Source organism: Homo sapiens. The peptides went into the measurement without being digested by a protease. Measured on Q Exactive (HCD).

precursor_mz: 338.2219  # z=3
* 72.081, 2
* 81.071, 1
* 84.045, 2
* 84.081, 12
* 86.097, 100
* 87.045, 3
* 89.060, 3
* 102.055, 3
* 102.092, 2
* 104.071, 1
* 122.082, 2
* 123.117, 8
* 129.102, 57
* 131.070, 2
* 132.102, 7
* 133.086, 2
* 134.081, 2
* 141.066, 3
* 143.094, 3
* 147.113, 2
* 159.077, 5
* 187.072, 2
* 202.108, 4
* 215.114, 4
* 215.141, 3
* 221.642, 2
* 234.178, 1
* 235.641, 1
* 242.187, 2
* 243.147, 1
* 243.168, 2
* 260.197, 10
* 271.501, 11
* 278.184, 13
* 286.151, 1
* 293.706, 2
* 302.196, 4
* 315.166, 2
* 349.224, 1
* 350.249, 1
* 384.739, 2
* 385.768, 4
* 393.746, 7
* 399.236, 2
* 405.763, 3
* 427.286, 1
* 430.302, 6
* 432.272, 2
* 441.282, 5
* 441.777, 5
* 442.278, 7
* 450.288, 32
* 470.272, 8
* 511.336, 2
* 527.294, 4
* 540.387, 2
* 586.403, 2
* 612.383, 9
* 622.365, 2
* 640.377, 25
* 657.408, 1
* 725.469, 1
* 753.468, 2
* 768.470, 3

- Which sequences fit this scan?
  {"IERAIGLKL": 0.99}

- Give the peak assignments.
  86.10 immonium L/I
450.29 y8^2+
640.38 b6
84.08 immonium K-NH3
260.20 y2
612.38 a6
470.27 b4
132.10 y1
442.28 a4
430.30 y4
441.28 b8^2+
441.78 y8-NH3^2+
385.77 y7^2+
102.06 immonium E
215.14 a2
622.37 b6-H2O
399.24 b3
243.17 y2-NH3
242.19 y2-H2O
753.47 b7
432.27 b8-H2O^2+
84.05 immonium E-H2O
725.47 a7
235.64 b4^2+
286.15 internal ER